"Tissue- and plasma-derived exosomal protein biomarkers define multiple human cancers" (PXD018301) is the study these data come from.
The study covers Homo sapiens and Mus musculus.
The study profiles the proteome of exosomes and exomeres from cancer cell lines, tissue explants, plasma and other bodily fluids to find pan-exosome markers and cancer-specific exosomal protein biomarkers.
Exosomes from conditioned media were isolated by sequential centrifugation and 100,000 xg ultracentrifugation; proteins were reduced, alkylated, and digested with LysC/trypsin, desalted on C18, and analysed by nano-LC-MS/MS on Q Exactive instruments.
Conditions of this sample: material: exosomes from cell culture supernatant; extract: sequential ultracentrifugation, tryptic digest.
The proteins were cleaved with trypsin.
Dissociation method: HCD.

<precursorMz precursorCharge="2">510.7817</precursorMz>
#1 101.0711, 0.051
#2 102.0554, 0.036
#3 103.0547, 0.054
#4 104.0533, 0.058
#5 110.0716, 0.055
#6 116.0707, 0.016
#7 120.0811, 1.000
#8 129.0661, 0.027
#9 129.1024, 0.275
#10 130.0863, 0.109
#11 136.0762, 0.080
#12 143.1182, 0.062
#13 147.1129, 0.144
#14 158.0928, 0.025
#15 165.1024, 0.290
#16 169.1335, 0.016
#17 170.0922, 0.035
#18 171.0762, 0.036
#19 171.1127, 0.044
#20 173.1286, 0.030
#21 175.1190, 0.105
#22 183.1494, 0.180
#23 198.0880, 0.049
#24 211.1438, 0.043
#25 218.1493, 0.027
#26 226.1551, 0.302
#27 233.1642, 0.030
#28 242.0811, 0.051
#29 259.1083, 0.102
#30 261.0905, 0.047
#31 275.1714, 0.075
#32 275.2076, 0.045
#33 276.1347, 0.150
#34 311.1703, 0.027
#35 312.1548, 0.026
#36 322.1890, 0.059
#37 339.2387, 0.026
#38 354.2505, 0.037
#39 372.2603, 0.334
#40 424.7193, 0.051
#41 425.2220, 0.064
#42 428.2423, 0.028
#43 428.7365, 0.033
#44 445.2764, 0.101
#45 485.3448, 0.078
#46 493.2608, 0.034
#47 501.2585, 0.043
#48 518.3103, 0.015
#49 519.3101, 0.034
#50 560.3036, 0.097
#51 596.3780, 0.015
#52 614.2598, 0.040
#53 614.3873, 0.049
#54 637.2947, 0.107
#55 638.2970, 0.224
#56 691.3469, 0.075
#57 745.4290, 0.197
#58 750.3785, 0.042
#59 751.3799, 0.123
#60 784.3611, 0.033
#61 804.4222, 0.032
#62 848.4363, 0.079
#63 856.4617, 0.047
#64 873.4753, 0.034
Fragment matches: immonium Q 101.0711 | immonium E 102.0554 | immonium M 104.0533 | immonium F 120.0811 | y1-18 129.1024 | y1-17 130.0863 | y1 147.1129 | int(LP-28) 183.1494 | int(LP) 211.1438 | int(PK) 226.1551 | b2-17 259.1083 | int(ME) 261.0905 | y2 275.2076 | b2 276.1347 | int(LPK) 339.2387 | y3-18 354.2505 | y3 372.2603 | y7-18^2+ 428.2423 | y7-17^2+ 428.7365 | y4 485.3448 | y5-18 596.3780 | y5 614.3873 | y6 745.4290 | y7-17 856.4617
Candidate: FQMELPKK
Confidence in the match: 99%
PTMs: none; Molecular formula: C47H77N11O12S; Theoretical neutral mass: 1019.5474 Da; Mass error: +1.4 ppm; Cleavages seen: 6 of 7; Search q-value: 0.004; Measured neutral mass: 1019.549 Da; Termini: one end was not made by the enzyme